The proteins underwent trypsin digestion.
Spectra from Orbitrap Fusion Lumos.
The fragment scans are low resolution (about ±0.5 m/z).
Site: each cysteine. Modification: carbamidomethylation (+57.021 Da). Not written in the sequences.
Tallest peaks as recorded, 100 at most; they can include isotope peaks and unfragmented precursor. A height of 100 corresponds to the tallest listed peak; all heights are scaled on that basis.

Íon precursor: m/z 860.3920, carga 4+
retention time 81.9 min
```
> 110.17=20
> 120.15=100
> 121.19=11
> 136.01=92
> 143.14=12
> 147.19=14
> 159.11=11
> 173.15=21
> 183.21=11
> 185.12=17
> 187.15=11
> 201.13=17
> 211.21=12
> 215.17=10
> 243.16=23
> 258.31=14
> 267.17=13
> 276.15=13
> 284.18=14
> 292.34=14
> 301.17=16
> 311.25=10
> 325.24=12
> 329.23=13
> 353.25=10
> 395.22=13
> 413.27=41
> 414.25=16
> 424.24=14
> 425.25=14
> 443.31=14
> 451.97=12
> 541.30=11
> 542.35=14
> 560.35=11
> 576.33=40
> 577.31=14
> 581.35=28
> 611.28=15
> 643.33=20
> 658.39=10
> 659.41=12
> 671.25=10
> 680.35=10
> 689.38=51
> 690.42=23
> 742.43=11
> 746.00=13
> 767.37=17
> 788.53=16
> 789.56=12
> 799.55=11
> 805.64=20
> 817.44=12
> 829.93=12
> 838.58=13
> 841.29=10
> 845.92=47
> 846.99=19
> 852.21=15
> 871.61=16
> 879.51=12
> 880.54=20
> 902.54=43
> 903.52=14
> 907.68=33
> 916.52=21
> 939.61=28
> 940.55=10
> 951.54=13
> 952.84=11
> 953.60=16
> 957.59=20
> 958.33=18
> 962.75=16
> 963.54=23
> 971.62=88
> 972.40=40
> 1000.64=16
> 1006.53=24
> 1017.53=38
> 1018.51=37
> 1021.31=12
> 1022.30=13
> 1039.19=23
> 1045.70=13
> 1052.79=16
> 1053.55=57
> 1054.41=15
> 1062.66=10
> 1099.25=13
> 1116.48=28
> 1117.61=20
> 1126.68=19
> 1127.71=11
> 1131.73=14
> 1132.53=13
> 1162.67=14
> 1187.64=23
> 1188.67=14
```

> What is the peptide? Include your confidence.
AENTM(ox)WHETLHDQFGQYFAVDNVLYHEK
Match probability: 99%

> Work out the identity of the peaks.
110.17: Imm-H; 120.15: Imm-F; 136.01: Imm-Y; 147.19: y_1; 159.11: Imm-W; 173.15: a_2; 201.13: b_2; 276.15: y_2; 395.22: y_3-H2O or y_6^2+; 413.27: y_3; 414.25: y_3 isotope; 451.97: y_7^2+; 576.33: y_4; 577.31: y_4 isotope; 689.38: y_5; 690.42: y_5 isotope; 788.53: y_6; 902.54: y_7; 903.52: y_7 isotope; 907.68: b_15^2+; 971.62: b_16^2+; 1017.53: y_8; 1116.48: b_9; 1117.61: b_9 isotope; 1126.68: b_18^2+; 1187.64: y_10; 1188.67: y_10 isotope

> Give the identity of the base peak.
Assignment for m/z 120.15: Imm-F, i.e. the immonium ion of phenylalanine.

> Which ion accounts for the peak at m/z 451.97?
The peak at m/z 451.97 is the ion y_7^2+, which here means the last 7 residues (NVLYHEK), charge 2+.

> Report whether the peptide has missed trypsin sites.
None were missed.